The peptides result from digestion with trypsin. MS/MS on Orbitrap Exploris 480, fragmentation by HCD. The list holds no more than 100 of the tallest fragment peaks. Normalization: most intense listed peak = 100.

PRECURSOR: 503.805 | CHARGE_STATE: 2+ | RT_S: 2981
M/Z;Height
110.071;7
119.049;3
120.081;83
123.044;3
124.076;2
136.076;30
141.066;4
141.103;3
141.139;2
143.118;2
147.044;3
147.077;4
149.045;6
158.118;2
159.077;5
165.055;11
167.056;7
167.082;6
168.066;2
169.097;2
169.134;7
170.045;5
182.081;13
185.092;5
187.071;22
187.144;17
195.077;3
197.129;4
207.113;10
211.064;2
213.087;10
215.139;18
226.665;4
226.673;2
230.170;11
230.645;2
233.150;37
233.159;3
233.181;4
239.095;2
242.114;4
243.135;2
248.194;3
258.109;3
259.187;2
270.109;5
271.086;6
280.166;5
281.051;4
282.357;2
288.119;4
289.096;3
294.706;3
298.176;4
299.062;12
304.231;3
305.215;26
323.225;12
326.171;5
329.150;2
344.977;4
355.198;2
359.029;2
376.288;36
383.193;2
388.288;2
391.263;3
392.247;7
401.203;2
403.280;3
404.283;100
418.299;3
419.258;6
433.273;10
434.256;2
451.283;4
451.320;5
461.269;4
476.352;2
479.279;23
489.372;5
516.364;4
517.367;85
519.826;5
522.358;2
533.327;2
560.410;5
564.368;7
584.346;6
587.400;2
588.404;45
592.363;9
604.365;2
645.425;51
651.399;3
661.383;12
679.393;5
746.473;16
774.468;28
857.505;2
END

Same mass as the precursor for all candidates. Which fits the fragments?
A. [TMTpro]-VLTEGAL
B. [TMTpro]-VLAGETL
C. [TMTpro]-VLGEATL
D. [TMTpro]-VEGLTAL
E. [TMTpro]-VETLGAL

B

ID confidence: 90%
Assigned peaks: 233.150 = y2, 404.283 = b1, 517.367 = b2, 588.404 = b3, 645.425 = b4, 774.468 = b5, 215.139 = y2-18, 401.203 = y4-18, 857.505 = b6-18, 376.288 = a1, 489.372 = a2, 560.410 = a3, 746.473 = a5, 159.077 = int GE-28, 187.071 = int GE, 258.109 = int AGE, 270.109 = int GET-18, 288.119 = int GET, 305.215 = whole tag